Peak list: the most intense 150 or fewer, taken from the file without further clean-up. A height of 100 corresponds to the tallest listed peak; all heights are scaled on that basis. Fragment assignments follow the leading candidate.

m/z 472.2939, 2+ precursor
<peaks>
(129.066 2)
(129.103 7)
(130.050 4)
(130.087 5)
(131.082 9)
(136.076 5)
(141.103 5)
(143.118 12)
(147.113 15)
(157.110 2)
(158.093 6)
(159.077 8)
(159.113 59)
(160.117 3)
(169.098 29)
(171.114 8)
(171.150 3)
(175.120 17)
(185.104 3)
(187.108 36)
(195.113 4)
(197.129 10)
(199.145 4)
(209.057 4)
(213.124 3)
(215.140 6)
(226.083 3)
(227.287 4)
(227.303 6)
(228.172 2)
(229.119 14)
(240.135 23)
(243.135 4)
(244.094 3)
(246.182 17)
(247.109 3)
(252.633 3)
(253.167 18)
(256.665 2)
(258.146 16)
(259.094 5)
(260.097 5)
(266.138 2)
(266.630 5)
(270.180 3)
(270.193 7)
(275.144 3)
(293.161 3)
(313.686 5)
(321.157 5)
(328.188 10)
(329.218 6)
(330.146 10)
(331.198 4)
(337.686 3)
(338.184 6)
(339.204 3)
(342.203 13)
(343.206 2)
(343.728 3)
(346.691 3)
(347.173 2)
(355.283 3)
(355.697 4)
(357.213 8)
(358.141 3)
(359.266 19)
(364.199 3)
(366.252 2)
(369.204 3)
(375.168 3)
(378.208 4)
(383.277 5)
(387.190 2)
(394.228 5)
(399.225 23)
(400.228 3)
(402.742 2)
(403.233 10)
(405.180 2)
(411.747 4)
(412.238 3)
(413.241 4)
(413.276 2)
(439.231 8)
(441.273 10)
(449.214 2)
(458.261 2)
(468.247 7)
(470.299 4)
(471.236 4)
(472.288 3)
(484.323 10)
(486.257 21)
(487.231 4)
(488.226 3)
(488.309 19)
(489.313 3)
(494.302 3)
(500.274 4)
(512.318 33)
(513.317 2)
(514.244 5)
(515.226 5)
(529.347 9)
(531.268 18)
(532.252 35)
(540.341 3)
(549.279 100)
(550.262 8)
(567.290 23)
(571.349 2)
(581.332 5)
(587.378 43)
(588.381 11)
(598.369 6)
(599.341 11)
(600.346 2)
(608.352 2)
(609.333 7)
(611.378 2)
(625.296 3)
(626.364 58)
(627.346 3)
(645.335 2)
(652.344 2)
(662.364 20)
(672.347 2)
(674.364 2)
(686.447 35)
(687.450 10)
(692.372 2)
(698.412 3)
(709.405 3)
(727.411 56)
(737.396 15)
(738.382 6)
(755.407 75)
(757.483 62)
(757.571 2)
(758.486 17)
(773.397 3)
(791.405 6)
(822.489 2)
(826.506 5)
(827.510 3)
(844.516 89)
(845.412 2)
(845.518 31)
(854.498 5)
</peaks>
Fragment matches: 147.113 y1+ +K; 246.182 y2+ +V; 359.266 y3+ +I; 488.309 y4+ +E; 587.378 y5+ +V; 686.447 y6+ +V; 343.728 y6++; 757.483 y7+ +A; 844.516 y8+ +S; 187.108 b2+ +VS; 258.146 b3+ +A; 357.213 b4+ +V; 698.412 b7+ +VEI; 129.103 y1-H2O+; 130.087 y1-NH3+; 228.172 y2-H2O+; 470.299 y4-H2O+; 826.506 y8-H2O+; 169.098 b2-H2O+; 240.135 b3-H2O+; 339.204 b4-H2O+; 159.113 a2+; 329.218 a4+; 270.180 int(AVV); 328.188 int(VVE); 342.203 int(VEI); 399.225 int(AVVE); 441.273 int(VVEI); 160.117 a2+ 13C; 343.206 int(VEI) 13C; 400.228 int(AVVE) 13C; 489.313 y4+ 13C; 588.381 y5+ 13C; 687.450 y6+ 13C; 758.486 y7+ 13C; 827.510 y8-H2O+ 13C; 845.518 y8+ 13C
Suggested sequence: VSAVVEIVK
Estimated probability: 0.99
Molecular formula: C43H78N10O13
Calculated monoisotopic mass: 942.5750 Da
Precursor error: -1.8 ppm
Intensity explained: 41%
Cleavages seen: 8 of 8
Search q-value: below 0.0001
Measured neutral mass: 942.573 Da

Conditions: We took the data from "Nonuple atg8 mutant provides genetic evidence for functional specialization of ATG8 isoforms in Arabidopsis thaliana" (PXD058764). organism=Arabidopsis thaliana. The sample: strain: Col-0; material: seedlings, 7-day-old; extract: streptavidin pull-down of biotinylated proteins, on-bead trypsin digest. Peptides were produced with trypsin as the protease. Which instrument and fragmentation? Orbitrap Exploris 480 and HCD.